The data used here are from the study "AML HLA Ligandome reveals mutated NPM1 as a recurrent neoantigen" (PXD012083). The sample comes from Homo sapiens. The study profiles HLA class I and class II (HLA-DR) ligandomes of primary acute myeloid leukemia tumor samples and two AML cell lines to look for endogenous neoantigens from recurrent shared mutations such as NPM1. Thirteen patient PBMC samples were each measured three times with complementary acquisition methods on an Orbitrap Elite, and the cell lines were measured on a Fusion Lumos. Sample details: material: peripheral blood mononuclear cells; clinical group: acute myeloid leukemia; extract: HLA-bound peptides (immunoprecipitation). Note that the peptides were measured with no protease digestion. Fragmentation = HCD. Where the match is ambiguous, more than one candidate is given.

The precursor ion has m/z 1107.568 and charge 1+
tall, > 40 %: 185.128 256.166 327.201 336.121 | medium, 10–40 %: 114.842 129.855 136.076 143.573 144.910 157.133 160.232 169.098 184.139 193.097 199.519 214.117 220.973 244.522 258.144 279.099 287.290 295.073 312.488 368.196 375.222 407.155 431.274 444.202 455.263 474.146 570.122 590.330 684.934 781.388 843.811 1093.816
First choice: ALAAAGYDVEK (almost certain, 98%)
Theoretical neutral mass: 1106.5608 Da; Matched intensity: 55%; Cleavages seen: 5 of 10; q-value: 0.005; Measured neutral mass: 1106.561 Da; Order not fixed by the main ion series: A1-L2, A5-G6, Y7-D8, V9-K11
Explained peaks: 375.222 -> y3 | 185.128 -> b2 | 256.166 -> b3 | 327.201 -> b4 | 455.263 -> b6 | 258.144 -> y2-18 | 157.133 -> a2 | 214.117 -> int. AAA | 336.121 -> int. GYD | 407.155 -> int. AGYD | 136.076 -> imm. Y